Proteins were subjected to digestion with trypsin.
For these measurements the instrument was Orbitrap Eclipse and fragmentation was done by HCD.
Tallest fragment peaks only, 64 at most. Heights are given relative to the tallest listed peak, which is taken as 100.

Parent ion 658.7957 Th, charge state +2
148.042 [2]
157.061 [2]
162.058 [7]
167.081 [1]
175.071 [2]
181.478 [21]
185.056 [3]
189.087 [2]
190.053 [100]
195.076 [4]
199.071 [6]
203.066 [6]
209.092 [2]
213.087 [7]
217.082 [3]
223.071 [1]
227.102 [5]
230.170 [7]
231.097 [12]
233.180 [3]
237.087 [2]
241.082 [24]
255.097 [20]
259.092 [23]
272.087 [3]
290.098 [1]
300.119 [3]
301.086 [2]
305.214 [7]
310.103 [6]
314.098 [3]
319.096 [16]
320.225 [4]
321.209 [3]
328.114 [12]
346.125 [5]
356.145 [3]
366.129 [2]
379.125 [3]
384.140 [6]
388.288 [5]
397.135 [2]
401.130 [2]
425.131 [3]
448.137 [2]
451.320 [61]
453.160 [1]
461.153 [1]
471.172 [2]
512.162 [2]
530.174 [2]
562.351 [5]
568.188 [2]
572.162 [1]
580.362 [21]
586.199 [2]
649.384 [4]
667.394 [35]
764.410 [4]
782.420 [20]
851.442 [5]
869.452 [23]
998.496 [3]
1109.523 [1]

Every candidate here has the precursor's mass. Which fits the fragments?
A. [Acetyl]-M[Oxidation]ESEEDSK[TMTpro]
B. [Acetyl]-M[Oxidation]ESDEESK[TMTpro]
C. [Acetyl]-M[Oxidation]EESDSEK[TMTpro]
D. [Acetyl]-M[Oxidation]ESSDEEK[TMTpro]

C, peptide [Acetyl]-M[Oxidation]EESDSEK[TMTpro].

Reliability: almost certain, 99%
Peak assignments: {"a1": 162.058, "int. SD-CO": 175.071, "int. SD-H2O": 185.056, "int. ES-CO": 189.087, "b1": 190.053, "int. ES-H2O": 199.071, "int. SD": 203.066, "int. ES": 217.082, "int. EE-CO": 231.097, "int. EE-H2O": 241.082, "b2-CH4SO": 255.097, "int. EE": 259.092, "int. SDS-H2O": 272.087, "int. SDS": 290.098, "b2-H2O": 301.086, "cleaved tag": 305.214, "b2": 319.096, "int. EES-H2O": 328.114, "int. EES": 346.125, "b3-CH4SO": 384.140, "b3": 448.137, "y1": 451.320, "int. EESD": 461.153, "b4-CH4SO": 471.172, "y2-H2O": 562.351, "y2": 580.362, "b5-CH4SO": 586.199, "y3-H2O": 649.384, "y3": 667.394, "y4-H2O": 764.410, "y4": 782.420, "y5-H2O": 851.442, "y5": 869.452, "y6": 998.496, "y7-H2O": 1109.523}